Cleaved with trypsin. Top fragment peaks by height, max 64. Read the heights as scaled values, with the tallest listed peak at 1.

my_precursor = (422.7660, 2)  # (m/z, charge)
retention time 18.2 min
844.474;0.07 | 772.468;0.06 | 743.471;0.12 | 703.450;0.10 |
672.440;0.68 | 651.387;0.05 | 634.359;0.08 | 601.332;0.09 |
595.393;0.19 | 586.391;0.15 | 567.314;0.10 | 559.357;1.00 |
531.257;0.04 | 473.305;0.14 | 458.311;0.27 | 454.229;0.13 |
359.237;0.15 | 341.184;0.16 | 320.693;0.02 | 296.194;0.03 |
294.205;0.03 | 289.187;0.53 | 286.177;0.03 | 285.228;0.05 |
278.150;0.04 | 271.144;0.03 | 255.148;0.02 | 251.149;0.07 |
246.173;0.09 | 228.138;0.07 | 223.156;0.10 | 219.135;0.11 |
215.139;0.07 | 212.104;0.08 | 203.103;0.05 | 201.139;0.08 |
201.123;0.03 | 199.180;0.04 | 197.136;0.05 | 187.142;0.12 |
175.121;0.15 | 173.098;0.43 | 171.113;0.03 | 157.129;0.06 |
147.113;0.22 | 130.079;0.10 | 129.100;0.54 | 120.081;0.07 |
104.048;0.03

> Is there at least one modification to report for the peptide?
No, there is none to report.

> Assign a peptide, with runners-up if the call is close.
1. TAITVLAR 99%

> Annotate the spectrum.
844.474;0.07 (unassigned) | 772.468;0.06 (unassigned) | 743.471;0.12 (y7) | 703.450;0.10 (unassigned) |
672.440;0.68 (y6) | 651.387;0.05 (unassigned) | 634.359;0.08 (unassigned) | 601.332;0.09 (unassigned) |
595.393;0.19 (unassigned) | 586.391;0.15 (unassigned) | 567.314;0.10 (unassigned) | 559.357;1.00 (y5) |
531.257;0.04 (unassigned) | 473.305;0.14 (unassigned) | 458.311;0.27 (y4) | 454.229;0.13 (unassigned) |
359.237;0.15 (y3) | 341.184;0.16 (unassigned) | 320.693;0.02 (unassigned) | 296.194;0.03 (unassigned) |
294.205;0.03 (unassigned) | 289.187;0.53 (unassigned) | 286.177;0.03 (b3) | 285.228;0.05 (unassigned) |
278.150;0.04 (unassigned) | 271.144;0.03 (unassigned) | 255.148;0.02 (unassigned) | 251.149;0.07 (unassigned) |
246.173;0.09 (unassigned) | 228.138;0.07 (unassigned) | 223.156;0.10 (unassigned) | 219.135;0.11 (unassigned) |
215.139;0.07 (unassigned) | 212.104;0.08 (unassigned) | 203.103;0.05 (unassigned) | 201.139;0.08 (unassigned) |
201.123;0.03 (unassigned) | 199.180;0.04 (unassigned) | 197.136;0.05 (unassigned) | 187.142;0.12 (unassigned) |
175.121;0.15 (y1) | 173.098;0.43 (unassigned) | 171.113;0.03 (unassigned) | 157.129;0.06 (unassigned) |
147.113;0.22 (unassigned) | 130.079;0.10 (unassigned) | 129.100;0.54 (unassigned) | 120.081;0.07 (unassigned) |
104.048;0.03 (unassigned)

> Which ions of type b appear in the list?
b3.

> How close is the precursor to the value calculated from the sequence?
The expected m/z is 422.7662, making the error -0.4 ppm.